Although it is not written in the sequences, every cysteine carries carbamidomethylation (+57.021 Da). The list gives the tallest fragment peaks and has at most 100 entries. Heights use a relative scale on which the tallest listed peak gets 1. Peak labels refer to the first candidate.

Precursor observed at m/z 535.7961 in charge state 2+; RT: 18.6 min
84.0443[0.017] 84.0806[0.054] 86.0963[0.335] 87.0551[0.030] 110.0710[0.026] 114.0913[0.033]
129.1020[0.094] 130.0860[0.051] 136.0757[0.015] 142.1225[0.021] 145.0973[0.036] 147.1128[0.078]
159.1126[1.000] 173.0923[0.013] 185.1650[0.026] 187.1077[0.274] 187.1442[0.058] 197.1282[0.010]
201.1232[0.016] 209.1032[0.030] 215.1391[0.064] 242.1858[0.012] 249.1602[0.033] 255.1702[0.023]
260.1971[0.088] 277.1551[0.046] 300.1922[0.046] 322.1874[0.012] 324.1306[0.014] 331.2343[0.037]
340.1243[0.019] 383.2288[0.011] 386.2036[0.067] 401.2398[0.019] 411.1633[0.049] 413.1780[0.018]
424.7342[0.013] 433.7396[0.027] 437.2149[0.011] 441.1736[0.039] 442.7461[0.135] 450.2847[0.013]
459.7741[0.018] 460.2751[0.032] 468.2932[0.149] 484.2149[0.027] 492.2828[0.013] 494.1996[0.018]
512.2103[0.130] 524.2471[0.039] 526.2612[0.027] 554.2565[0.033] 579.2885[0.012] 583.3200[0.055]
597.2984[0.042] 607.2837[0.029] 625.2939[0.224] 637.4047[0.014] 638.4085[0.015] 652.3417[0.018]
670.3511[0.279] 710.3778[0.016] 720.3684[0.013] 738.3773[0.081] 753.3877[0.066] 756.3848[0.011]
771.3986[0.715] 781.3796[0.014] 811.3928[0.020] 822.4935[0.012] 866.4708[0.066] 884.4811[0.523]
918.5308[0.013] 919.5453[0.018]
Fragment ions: 147.1128 y1 +K, 260.1971 y2 +L, 331.2343 y3 +A, 468.2932 y4 +H, 583.3200 y5 +D, 670.3511 y6 +S, 771.3986 y7 +T, 386.2036 y7^2, 884.4811 y8 +I, 442.7461 y8^2, 492.2828 y9^2 +V, 187.1077 b2 +SV, 300.1922 b3 +I, 401.2398 b4 +T, 811.3928 b8, 129.1020 y1-18, 130.0860 y1-17, 242.1858 y2-18, 450.2847 y4-18, 652.3417 y6-18, 753.3877 y7-18, 866.4708 y8-18, 433.7396 y8-18^2, 383.2288 b4-18, 159.1126 a2, 187.1442 IT-28 internal, 197.1282 IT-18 internal, 209.1032 HA internal, 215.1391 IT internal, 322.1874 HAL internal, 324.1306 DHA internal, 340.1243 SDH internal, 411.1633 SDHA internal, 437.2149 DHAL internal, 441.1736 TSDH internal, 84.0806 immonium K-17, 86.0963 immonium L/I, 110.0710 immonium H
Ranked matches:
#1 SVITSDHALK: 99%
Mods: none | Elemental formula: C46H79N13O16 | Monoisotopic mass: 1069.5768 Da | Mass error: +0.8 ppm | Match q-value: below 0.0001 | Protein's organism: Pisum sativum | Precursor neutral mass: 1069.578 Da | Stretches of unproven order: none

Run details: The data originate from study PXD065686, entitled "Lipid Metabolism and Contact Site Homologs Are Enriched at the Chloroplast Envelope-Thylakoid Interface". The sample derives from Lathyrus oleraceus. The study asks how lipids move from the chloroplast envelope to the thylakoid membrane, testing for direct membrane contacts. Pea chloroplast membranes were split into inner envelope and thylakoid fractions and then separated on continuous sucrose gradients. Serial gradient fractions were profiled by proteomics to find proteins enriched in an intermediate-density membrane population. The sample: material: chloroplast membrane fraction; extract: sucrose gradient membrane fraction, in-gel tryptic digest. The digest was prepared with trypsin. Instrument = Orbitrap Eclipse.